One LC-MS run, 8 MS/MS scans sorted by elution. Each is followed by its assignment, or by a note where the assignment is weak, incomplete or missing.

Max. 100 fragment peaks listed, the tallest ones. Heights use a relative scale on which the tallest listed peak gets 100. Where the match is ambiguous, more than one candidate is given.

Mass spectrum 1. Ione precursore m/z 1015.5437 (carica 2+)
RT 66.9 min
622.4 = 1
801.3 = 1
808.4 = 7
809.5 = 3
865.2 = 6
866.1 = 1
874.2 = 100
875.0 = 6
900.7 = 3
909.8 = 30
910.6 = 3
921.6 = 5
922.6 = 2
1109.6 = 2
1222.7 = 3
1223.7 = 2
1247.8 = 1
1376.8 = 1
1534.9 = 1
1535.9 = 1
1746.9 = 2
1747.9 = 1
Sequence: VLAPN[Deamidated]GTENLVIGETFNIK
Conf.: high
Fragment ions: {"622.4": "y5", "808.4": "y7", "809.5": "y7 M+1", "865.2": "y16-H2O^2", "874.2": "y16^2", "900.7": "y17-H2O^2", "909.8": "y17^2", "921.6": "y8", "922.6": "y8 M+1", "1109.6": "b11", "1222.7": "b12", "1223.7": "b12 M+1", "1247.8": "y11", "1534.9": "y14", "1535.9": "y14 M+1", "1746.9": "y16", "1747.9": "y16 M+1"}

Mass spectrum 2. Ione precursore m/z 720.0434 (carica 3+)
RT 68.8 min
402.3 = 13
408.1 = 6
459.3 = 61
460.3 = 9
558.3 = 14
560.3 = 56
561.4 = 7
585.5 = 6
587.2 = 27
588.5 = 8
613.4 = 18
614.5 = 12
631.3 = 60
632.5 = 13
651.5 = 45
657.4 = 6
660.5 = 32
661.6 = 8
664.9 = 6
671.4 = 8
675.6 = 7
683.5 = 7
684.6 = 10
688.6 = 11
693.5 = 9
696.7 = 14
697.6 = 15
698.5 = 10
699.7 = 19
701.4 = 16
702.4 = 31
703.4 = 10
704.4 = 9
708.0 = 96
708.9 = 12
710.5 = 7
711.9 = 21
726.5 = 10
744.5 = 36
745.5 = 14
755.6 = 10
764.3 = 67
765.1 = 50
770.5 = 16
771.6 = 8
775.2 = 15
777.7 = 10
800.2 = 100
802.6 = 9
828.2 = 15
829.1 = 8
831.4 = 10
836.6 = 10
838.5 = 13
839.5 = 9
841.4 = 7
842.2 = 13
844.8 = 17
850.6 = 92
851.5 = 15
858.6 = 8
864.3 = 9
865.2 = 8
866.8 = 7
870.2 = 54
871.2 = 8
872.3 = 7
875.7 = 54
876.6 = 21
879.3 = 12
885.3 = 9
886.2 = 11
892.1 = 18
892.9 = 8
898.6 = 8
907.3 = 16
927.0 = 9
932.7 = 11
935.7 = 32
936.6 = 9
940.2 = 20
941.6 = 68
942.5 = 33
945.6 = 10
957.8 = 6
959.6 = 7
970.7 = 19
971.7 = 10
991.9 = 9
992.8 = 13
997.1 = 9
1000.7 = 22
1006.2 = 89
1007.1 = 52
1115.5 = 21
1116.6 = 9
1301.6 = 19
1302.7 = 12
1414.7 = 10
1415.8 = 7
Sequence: PFQTIDQEGVGELIATGINR
Conf.: very high
Fragment ions: {"402.3": "y3", "459.3": "y4", "460.3": "y4 M+1", "558.3": "b10^2", "560.3": "y5", "561.4": "y5 M+1", "631.3": "y6", "632.5": "y6 M+1", "651.5": "b12^2", "664.9": "y13^2", "702.4": "b6", "703.4": "b6 M+1", "708.0": "b13^2", "726.5": "y7-H2O", "744.5": "y7", "745.5": "y7 M+1", "755.6": "b14-H2O^2", "764.3": "b14^2", "800.2": "b15^2", "841.4": "b16-H2O^2", "850.6": "b16^2", "870.2": "b17-H2O^2", "879.3": "b17^2", "935.7": "b18^2", "957.8": "y18^2", "959.6": "b8", "992.8": "b19^2", "1115.5": "b10", "1116.6": "b10 M+1", "1301.6": "b12", "1302.7": "b12 M+1", "1414.7": "b13", "1415.8": "b13 M+1"}

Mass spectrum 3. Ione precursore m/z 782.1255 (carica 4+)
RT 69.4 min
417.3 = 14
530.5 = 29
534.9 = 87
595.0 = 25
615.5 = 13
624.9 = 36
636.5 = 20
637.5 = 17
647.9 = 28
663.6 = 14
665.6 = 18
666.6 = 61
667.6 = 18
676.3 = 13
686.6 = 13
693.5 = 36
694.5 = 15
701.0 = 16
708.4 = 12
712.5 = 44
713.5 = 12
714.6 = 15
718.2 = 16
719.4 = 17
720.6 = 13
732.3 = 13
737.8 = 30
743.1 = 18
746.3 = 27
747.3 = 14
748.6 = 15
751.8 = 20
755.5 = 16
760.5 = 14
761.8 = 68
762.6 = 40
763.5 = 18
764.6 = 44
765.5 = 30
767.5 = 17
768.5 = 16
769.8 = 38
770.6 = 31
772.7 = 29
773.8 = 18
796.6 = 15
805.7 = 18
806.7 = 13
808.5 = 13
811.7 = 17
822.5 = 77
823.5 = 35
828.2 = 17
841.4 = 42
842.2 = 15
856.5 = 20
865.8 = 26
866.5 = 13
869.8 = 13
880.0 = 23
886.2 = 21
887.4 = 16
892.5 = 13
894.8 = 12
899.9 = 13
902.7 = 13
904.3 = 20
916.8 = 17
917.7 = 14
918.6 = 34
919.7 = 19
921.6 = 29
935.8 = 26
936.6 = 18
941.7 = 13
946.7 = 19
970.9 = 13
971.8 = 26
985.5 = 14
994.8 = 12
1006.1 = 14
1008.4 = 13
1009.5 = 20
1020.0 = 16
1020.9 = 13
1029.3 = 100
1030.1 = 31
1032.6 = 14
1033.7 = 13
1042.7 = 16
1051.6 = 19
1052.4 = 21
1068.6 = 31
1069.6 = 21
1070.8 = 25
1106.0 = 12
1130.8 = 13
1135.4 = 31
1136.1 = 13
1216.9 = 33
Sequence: TTYKLDIDNPQTM[Oxidation]GYLADPDYYLEIR selected as M+1
Conf.: low
Also possible: TTYKLDIDN[Deamidated]PQTM[Oxidation]GYLADPDYYLEIR (very low)
The extra dalton could be deamidation or an isotope peak.
Fragment ions for the leading candidate: {"417.3": "y3", "530.5": "y4", "534.9": "y8^2", "693.5": "y5", "694.5": "y5 M+1", "769.8": "b13^2", "856.5": "y6", "918.6": "y15^2", "971.8": "b17^2 or y7", "1029.3": "b18^2", "1068.6": "y8", "1069.6": "y8 M+1", "1135.4": "b20^2", "1216.9": "b21^2"}

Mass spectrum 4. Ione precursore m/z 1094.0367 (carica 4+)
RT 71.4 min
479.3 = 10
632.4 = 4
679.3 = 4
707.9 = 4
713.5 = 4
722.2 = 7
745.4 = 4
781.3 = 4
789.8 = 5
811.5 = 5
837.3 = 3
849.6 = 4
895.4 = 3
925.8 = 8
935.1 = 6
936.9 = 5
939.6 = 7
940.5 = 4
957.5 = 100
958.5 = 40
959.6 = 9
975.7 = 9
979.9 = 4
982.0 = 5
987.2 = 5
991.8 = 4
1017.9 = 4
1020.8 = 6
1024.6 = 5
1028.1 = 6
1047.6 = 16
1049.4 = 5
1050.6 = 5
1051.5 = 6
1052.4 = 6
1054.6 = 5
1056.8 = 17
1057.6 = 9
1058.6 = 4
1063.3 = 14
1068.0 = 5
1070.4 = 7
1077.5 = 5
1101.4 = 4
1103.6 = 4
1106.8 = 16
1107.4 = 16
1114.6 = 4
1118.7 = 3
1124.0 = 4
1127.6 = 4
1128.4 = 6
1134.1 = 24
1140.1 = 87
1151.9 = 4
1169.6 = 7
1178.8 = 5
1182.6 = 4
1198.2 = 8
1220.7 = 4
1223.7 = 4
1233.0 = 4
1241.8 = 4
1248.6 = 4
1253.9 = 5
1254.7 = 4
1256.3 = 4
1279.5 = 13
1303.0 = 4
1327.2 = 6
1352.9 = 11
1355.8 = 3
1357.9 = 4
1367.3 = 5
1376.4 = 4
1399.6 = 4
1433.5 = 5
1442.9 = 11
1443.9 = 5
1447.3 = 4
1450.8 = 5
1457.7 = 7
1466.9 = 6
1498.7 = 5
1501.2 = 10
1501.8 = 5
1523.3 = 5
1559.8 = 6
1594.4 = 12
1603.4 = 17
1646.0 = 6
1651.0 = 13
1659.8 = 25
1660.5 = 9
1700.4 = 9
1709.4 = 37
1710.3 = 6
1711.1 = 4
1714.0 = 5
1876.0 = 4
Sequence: VKIQYSTDN[Deamidated]GATYPNTIVSNLNNTGTYSWLVPDNPSQTAK
Conf.: moderate
Fragment ions: {"479.3": "y9^2", "632.4": "b5", "745.4": "y7", "925.8": "b17-H2O^2", "939.6": "y9-H2O", "957.5": "y9", "958.5": "y9 M+1", "1050.6": "b9", "1056.8": "y10", "1057.6": "y10 M+1", "1107.4": "b10", "1169.6": "y11", "1178.8": "b11", "1198.2": "b22^2", "1253.9": "y23^2", "1279.5": "b12", "1355.8": "y12", "1442.9": "y13 or b13", "1501.2": "b28-H2O^2 or b28-NH3^2", "1659.8": "b30^2"}

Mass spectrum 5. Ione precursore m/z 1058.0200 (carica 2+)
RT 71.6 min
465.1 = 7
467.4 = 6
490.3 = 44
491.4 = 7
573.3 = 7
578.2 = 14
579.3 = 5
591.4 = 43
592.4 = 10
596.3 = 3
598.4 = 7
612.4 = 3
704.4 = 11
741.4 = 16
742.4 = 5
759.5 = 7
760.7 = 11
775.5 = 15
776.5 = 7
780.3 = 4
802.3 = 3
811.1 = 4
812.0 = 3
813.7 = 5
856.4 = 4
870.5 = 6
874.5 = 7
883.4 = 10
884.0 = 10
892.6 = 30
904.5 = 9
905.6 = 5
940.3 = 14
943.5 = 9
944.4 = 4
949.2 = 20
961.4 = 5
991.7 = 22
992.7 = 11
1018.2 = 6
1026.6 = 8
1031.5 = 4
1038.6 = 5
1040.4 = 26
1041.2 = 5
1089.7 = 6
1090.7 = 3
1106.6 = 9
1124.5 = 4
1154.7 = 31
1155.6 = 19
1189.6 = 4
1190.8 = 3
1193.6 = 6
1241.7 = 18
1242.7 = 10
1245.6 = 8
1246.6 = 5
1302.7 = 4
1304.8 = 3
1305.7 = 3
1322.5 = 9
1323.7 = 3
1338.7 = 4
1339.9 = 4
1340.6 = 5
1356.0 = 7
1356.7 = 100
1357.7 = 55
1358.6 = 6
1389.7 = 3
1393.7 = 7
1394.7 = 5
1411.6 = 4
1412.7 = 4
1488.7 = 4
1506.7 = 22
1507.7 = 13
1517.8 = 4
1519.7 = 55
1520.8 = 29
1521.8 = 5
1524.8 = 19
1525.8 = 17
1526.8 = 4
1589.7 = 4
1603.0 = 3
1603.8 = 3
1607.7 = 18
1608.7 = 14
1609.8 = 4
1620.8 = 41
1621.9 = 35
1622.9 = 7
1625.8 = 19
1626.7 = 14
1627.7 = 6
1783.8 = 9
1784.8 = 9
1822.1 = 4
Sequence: FALYTYN[Deamidated]SYSEAITPVFK
Conf.: very high
Fragment ions: {"467.4": "a4", "490.3": "y4", "491.4": "y4 M+1", "573.3": "y5-H2O", "578.2": "b5-H2O", "591.4": "y5", "592.4": "y5 M+1", "596.3": "b5", "704.4": "y6", "741.4": "b6-H2O", "759.5": "b6", "760.7": "y13^2", "775.5": "y7", "776.5": "y7 M+1", "856.4": "b7-H2O", "874.5": "b7", "892.6": "y15^2", "904.5": "y8", "905.6": "y8 M+1", "943.5": "b8-H2O", "949.2": "y16^2", "961.4": "b8", "991.7": "y9", "992.7": "y9 M+1", "1106.6": "b9-H2O", "1124.5": "b9", "1154.7": "y10", "1155.6": "y10 M+1", "1193.6": "b10-H2O", "1241.7": "y11", "1242.7": "y11 M+1", "1322.5": "b11-H2O", "1338.7": "y12-H2O", "1340.6": "b11", "1356.7": "y12", "1357.7": "y12 M+1", "1393.7": "b12-H2O", "1411.6": "b12", "1412.7": "b12 M+1", "1506.7": "b13-H2O", "1519.7": "y13", "1520.8": "y13 M+1", "1524.8": "b13", "1525.8": "b13 M+1", "1607.7": "b14-H2O", "1608.7": "b14-H2O M+1", "1620.8": "y14", "1621.9": "y14 M+1", "1625.8": "b14", "1626.7": "b14 M+1", "1783.8": "y15", "1784.8": "y15 M+1"}

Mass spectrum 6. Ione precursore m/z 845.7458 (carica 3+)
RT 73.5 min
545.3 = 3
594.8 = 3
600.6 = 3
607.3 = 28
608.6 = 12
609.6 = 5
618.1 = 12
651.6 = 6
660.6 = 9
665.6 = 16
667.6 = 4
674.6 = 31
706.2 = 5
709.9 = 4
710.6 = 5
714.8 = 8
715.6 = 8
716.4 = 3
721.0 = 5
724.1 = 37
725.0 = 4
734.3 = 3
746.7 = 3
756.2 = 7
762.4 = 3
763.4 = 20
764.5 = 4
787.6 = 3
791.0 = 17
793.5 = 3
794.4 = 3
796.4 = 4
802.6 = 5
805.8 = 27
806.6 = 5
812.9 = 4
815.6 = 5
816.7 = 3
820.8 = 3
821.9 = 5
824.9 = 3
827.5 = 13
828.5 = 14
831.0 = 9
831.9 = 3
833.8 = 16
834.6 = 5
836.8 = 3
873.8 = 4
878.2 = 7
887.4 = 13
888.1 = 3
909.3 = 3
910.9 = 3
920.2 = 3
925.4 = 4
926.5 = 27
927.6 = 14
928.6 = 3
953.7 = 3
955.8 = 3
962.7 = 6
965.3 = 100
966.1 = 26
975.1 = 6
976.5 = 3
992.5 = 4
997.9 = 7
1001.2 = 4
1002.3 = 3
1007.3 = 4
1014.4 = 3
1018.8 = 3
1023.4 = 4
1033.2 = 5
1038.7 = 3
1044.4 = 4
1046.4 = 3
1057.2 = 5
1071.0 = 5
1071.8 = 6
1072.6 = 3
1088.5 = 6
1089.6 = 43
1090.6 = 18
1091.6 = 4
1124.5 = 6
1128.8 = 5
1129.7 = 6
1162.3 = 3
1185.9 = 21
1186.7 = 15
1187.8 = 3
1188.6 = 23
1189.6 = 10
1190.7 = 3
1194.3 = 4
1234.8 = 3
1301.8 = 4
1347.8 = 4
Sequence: VPFKFDDLGSQIVYYRPDN[Deamidated]NF
Conf.: moderate
Also possible: VPFKFDDLGSQIVYYRPDNN[Deamidated]F (very low)
Same sequence; the site is what is uncertain.
Fragment ions for the leading candidate: {"607.3": "y5", "618.1": "b11^2", "665.6": "b12-H2O^2", "674.6": "b12^2", "715.6": "y11^2", "724.1": "b13^2", "763.4": "y6", "764.5": "y6 M+1", "791.0": "b20^3", "805.8": "b14^2", "887.4": "b15^2", "926.5": "y7", "927.6": "y7 M+1", "965.3": "b16^2", "1089.6": "y8", "1090.6": "y8 M+1", "1185.9": "b20^2", "1188.6": "y9", "1189.6": "y9 M+1", "1234.8": "b11", "1301.8": "y10", "1347.8": "b12"}

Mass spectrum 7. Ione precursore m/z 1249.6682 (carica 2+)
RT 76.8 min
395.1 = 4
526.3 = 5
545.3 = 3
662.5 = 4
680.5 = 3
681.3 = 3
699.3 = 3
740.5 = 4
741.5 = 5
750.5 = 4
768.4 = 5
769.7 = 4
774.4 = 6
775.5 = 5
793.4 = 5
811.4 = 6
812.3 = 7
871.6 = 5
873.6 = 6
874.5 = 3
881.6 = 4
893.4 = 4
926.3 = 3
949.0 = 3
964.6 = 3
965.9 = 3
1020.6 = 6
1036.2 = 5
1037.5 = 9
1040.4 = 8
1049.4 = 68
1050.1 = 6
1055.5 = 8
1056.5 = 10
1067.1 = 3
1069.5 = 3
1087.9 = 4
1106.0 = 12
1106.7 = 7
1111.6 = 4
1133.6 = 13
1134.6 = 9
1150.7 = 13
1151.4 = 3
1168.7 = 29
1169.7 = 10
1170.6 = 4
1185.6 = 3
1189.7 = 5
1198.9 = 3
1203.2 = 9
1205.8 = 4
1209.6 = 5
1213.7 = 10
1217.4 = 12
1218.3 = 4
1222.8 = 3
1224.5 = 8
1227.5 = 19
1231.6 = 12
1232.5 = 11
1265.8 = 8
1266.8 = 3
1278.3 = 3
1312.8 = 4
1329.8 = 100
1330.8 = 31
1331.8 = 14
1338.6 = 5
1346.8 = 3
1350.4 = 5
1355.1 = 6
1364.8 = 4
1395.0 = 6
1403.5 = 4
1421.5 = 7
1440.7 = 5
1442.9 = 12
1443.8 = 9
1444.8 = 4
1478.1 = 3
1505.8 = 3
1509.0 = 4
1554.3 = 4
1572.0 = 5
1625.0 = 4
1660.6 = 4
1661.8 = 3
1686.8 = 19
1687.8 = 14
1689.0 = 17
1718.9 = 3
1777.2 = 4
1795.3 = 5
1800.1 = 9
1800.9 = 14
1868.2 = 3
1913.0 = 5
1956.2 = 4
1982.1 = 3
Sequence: SAEIPSLIDELPVLM[Oxidation]VAASLAEGR selected as M+1
Conf.: very high
Fragment ions: {"545.3": "y5", "680.5": "b7-H2O", "774.4": "y8", "873.6": "y9", "874.5": "y9 M+1", "1020.6": "y10", "1049.4": "y20^2", "1055.5": "b10", "1106.0": "y21^2", "1133.6": "y11", "1134.6": "y11 M+1", "1150.7": "b11-H2O", "1168.7": "b11", "1169.7": "b11 M+1", "1205.8": "y23^2", "1265.8": "b12", "1266.8": "b12 M+1", "1312.8": "y13-NH3", "1329.8": "y13", "1330.8": "y13 M+1", "1346.8": "b13-H2O", "1364.8": "b13", "1442.9": "y14", "1443.8": "y14 M+1", "1572.0": "y15", "1625.0": "b15", "1686.8": "y16", "1687.8": "y16 M+1", "1800.1": "y17", "1982.1": "y19-H2O"}

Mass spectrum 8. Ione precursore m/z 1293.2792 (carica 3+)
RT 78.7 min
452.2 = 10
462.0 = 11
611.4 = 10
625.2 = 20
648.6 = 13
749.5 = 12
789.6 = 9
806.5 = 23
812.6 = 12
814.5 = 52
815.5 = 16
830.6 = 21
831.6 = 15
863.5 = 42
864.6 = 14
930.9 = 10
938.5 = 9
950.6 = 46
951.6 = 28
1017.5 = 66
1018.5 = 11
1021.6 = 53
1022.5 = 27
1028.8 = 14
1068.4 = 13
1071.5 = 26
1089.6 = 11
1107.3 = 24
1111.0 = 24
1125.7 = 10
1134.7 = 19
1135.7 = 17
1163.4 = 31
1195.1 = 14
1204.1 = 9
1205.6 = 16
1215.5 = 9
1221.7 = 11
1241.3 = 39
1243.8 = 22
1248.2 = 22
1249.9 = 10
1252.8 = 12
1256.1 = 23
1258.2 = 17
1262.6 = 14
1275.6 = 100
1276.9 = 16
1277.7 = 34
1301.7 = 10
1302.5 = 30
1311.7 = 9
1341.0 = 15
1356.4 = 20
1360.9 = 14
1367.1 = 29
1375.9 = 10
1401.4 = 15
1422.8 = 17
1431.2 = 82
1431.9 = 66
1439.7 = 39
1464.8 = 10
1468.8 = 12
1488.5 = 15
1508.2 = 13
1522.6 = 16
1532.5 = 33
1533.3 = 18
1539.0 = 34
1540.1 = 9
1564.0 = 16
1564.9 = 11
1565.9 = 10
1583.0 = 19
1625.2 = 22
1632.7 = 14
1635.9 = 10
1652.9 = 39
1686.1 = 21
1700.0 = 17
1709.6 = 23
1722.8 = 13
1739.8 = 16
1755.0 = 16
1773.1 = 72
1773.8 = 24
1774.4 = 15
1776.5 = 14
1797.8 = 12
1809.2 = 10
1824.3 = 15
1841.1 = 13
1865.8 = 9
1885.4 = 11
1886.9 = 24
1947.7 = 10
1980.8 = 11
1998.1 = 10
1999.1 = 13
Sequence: DGSTWTTIATGVSNENKYYDWM[Oxidation]VPQDAVGDSVLIK selected as M+1
Conf.: moderate
Fragment ions: {"749.5": "b7", "830.6": "y8", "1243.8": "y21^2", "1277.7": "b13", "1367.1": "b24^2", "1431.2": "b25^2", "1508.2": "y27^2", "1809.2": "b33^2 or y32^2", "1865.8": "b34^2"}

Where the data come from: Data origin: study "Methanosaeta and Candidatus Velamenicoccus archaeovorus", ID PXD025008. The sample: run type: fraction series; organism: Methanosaeta and Candidatus Velamenicoccus archaeovorus (enrichment culture); material: cells; medium: methanogenic medium with limonene as carbon source; extract: 10 000 S pellet (10kS cells); fraction: gel slice 01. The proteins were cleaved with trypsin. Instrument used: LTQ Orbitrap Velos. Fragmentation used: CID. MS2 resolution: low (0.5 m/z tolerance).